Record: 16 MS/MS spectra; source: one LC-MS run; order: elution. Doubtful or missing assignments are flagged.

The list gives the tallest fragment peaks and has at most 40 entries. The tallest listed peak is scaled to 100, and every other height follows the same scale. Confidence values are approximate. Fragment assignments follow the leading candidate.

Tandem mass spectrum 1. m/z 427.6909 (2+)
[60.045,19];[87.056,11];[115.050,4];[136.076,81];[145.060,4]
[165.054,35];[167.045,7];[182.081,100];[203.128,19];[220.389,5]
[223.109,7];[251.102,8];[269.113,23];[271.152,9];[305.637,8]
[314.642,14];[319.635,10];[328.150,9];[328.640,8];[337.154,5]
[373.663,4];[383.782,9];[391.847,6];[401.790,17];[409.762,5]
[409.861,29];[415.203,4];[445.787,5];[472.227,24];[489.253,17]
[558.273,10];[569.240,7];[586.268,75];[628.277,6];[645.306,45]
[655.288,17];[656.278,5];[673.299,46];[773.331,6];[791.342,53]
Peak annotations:
y1	182.081
immonium Y	136.076
b7	586.268
b8	673.299
a8	645.306
b6	472.227
y2	269.113
immonium S	60.045
b8-H2O	655.288
a2	87.056
a7	558.273
b8-H2O(2+)	328.150
b3	271.152
b8-NH3(2+)	328.640
y2-H2O	251.102
b7-NH3	569.240
b8-NH3	656.278
b8(2+)	337.154
b2	115.050
int(SG)	145.060
b5	415.203
Rank 1: GGRSGGNSY (very likely, 85%); alternatively NRNSNSY (long shot, 10%)
More than one sequence is compatible with the scan.
Modifications: none
Formula: C33H51N13O14
Intensity explained: 66%
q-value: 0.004
Organism: Homo sapiens

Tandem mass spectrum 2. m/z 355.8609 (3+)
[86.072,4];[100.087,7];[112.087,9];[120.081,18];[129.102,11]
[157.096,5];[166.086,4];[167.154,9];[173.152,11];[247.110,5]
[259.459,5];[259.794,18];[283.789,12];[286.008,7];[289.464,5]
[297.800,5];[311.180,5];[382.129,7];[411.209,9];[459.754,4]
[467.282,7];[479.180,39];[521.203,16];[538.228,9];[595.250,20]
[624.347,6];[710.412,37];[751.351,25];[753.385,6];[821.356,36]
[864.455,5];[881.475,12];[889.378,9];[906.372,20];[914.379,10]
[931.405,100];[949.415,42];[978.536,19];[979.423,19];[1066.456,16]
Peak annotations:
y8	978.536
immonium F	120.081
y7	881.475
immonium R-NH3	112.087
y5	624.347
y6	753.385
y7-NH3	864.455
b3(2+)	157.096
y1	166.086
Rank 1: SPKESRSKF (very likely, 90%)
Modifications: none
Formula: C46H76N14O15
Intensity explained: 14%
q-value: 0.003
Organism: Homo sapiens

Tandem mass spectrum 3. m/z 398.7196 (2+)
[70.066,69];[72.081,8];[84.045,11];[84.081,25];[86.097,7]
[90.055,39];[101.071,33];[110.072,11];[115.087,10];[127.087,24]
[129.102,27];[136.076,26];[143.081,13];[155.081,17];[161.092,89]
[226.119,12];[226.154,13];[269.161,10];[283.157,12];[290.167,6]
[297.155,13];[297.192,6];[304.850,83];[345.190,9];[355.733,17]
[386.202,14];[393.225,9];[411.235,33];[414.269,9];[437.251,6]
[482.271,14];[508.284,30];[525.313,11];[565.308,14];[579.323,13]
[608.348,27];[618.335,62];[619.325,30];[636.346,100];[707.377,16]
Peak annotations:
b7	636.346
y2	161.092
immonium P	70.066
b7-H2O	618.335
y1	90.055
b4	411.235
immonium Q	101.071
b7-NH3	619.325
b5	508.284
a7	608.348
immonium K-NH3	84.081
a2	127.087
b2	155.081
b8	707.377
y5	386.202
b6	565.308
int(PKQPGA)	579.323
int(PGAA)	297.155
y2-H2O	143.081
int(PK)	226.154
int(QP)	226.119
b6(2+)	283.157
immonium Q-NH3	84.045
b4-H2O	393.225
b8-H2O(2+)	345.190
Rank 1: GPKQPGAAA (very likely, 90%)
Modifications: none
Formula: C34H57N11O11
Intensity explained: 74%
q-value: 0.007
Organism: Homo sapiens

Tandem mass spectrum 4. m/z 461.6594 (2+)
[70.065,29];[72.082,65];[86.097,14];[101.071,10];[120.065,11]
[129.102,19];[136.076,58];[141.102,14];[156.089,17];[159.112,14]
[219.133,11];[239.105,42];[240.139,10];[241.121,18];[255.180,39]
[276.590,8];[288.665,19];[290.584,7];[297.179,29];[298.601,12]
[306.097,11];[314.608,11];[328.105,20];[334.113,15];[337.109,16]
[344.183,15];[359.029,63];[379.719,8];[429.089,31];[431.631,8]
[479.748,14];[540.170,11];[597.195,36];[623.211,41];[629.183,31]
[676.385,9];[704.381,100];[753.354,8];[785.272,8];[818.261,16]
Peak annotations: -
Rank 1: no confident match

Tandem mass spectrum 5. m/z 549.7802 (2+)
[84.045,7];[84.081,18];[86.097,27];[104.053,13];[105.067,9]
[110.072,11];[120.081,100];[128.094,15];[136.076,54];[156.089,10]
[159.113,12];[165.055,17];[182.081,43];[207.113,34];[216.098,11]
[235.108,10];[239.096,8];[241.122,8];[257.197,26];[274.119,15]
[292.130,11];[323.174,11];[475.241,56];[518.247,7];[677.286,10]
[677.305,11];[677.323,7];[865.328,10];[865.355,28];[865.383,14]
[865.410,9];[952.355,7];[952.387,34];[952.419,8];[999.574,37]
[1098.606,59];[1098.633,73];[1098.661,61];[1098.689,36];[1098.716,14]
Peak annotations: -
Rank 1: not identified

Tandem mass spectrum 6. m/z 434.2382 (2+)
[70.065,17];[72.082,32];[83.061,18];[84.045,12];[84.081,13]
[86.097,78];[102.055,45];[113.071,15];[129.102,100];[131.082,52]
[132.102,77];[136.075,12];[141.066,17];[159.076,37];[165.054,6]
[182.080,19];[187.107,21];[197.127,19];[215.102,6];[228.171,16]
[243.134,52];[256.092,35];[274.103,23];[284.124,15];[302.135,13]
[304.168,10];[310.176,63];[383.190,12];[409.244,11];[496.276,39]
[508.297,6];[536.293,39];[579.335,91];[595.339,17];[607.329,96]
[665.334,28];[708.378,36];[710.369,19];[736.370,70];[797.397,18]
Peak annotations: -
Rank 1: no reliable match

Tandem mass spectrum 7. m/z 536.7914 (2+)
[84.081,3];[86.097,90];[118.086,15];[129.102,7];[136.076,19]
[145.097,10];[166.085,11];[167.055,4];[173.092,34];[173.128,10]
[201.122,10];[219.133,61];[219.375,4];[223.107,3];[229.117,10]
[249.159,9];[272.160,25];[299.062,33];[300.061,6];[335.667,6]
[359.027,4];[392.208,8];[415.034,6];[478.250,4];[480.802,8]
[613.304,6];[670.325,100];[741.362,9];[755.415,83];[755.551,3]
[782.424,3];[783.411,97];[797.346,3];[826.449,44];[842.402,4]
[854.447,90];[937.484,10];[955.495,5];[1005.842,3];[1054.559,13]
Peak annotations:
b7	670.325
b8	783.411
immonium L/I	86.097
b9	854.447
a8	755.415
y2	219.133
a9	826.449
int(AT)	173.092
y3-H2O	272.160
y1	118.086
b10-H2O	937.484
y2-H2O	201.122
int(AT-CO)	145.097
b8(2+)	392.208
b7(2+)	335.667
b6	613.304
b10	955.495
b10(2+)	478.250
Rank 1: SPRSNAGIATV (very likely, 95%)
Modifications: none
Formula: C44H77N15O16
Intensity explained: 80%
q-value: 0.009
Organism: Homo sapiens

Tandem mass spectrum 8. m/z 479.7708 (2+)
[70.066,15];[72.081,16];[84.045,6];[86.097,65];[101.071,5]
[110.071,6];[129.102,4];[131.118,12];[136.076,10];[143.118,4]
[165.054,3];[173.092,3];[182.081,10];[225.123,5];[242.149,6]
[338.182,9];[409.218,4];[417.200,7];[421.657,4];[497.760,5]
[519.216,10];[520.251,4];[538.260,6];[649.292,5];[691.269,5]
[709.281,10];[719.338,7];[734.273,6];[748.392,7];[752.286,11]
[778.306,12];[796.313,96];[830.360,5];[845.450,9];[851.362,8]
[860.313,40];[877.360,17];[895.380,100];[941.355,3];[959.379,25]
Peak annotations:
immonium L/I	86.097
immonium P	70.066
y8	845.450
y7	748.392
Rank 1: LPSNATRSL (long shot, 35%); alternatively IPPLGLDAY (long shot, 15%)
More than one sequence is compatible with the scan.

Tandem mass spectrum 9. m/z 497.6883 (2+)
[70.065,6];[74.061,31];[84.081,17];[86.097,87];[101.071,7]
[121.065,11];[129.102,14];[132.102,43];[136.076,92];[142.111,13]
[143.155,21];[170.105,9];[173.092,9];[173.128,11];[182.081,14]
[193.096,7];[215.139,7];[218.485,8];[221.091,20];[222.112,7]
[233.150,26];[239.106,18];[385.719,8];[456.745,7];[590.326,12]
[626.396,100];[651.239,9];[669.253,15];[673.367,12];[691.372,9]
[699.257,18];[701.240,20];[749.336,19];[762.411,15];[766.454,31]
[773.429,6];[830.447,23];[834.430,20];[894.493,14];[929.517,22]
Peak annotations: -
Rank 1: not identified

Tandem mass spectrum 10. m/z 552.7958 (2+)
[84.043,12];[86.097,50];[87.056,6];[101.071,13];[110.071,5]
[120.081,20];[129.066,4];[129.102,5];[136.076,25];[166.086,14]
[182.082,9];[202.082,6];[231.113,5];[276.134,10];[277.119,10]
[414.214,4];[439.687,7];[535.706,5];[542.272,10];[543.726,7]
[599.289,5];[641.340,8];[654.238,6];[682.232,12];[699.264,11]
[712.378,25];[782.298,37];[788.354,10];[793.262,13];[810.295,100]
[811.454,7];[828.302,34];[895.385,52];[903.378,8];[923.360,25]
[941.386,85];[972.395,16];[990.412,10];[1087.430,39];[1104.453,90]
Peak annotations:
immonium L/I	86.097
immonium Y	136.076
b6	712.378
immonium F	120.081
y1	166.086
immonium Q	101.071
immonium Q-NH3	84.043
y2-H2O	276.134
y2-NH3	277.119
b4	542.272
b5	641.340
b7	811.454
immonium H	110.071
b3	414.214
Rank 1: IYHQVAVQF (very likely, 95%)
Modifications: none
Formula: C53H77N13O13
Intensity explained: 26%
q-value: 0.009

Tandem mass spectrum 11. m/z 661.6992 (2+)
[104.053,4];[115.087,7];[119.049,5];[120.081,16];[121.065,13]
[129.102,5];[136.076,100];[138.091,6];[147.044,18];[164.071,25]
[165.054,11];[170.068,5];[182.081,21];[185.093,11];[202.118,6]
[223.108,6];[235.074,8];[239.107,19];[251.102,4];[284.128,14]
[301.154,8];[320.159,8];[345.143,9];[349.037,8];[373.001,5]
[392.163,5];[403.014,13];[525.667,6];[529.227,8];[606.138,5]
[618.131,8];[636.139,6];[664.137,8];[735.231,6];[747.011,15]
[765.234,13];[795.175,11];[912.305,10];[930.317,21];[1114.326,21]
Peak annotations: -
Rank 1: no peptide assigned

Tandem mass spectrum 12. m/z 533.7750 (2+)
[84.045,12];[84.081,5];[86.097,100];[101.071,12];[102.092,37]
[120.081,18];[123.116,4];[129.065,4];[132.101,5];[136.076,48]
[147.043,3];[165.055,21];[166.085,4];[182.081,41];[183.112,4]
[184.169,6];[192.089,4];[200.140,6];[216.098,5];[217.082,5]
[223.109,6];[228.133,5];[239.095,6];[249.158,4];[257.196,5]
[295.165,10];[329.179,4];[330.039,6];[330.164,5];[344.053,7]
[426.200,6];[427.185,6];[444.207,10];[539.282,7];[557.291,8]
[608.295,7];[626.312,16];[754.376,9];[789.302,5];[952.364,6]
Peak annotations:
immonium L/I	86.097
immonium Y	136.076
y1	182.081
b6-H2O	626.312
a1	101.071
immonium E-H2O	84.045
y2	295.165
b4	444.207
b7-H2O	754.376
b5	557.291
b5-H2O	539.282
b4-NH3	427.185
b4-H2O	426.200
a2	200.140
int(SE)	217.082
int(SQ)	216.098
b2	228.133
int(SEL)	330.164
int(LSQ)	329.179
Rank 1: QVSELSQLY (very likely, 95%)
Modifications: none
Formula: C47H75N11O17
Intensity explained: 65%
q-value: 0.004
Organism: Homo sapiens

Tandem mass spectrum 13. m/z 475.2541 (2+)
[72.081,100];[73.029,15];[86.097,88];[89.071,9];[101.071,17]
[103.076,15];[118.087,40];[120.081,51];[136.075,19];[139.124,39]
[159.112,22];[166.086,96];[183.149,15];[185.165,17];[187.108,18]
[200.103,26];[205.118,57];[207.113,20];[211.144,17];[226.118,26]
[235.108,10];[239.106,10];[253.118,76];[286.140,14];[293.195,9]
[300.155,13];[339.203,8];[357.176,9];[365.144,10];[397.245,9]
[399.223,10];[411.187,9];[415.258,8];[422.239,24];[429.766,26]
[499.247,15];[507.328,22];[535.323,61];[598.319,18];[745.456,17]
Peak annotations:
immonium V	72.081
y1	166.086
immonium L/I	86.097
y2	253.118
immonium F	120.081
b2	200.103
int(VS-CO)	159.112
b6	598.319
int(VS)	187.108
immonium Q	101.071
b5	499.247
int(DAV)	286.140
int(LDA)	300.155
int(LDAV)	399.223
y2-H2O	235.108
b4-NH3	411.187
int(QLD)	357.176
Rank 1: AQLDAVVSF (very likely, 95%)
Modifications: none
Formula: C43H68N10O14
Intensity explained: 55%
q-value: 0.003
Organism: Homo sapiens

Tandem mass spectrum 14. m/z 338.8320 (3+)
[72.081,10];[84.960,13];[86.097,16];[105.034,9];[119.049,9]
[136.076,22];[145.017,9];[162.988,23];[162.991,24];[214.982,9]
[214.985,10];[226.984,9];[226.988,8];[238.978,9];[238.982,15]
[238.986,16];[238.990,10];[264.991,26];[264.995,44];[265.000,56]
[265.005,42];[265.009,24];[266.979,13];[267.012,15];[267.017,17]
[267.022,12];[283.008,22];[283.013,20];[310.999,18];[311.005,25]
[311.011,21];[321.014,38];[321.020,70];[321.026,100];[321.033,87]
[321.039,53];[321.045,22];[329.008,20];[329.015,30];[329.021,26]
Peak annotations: -
Rank 1: no reliable match

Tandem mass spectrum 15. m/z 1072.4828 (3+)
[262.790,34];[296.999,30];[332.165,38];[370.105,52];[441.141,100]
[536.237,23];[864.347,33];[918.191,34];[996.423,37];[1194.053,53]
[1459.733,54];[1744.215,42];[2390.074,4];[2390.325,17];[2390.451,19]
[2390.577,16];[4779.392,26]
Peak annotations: -
Rank 1: no reliable match

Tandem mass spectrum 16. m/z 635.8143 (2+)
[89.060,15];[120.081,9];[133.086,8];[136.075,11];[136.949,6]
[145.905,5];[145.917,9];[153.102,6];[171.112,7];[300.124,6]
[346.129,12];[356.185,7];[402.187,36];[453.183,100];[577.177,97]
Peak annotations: -
Rank 1: unassigned

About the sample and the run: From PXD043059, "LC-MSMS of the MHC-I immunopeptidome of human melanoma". In terms of species, the sample is from Homo sapiens. Recorded for this sample: extract: MHC class I immunoprecipitated peptides. Keep in mind that nobody digested this sample with a protease before measuring it. Note that the instrument was orbitrap.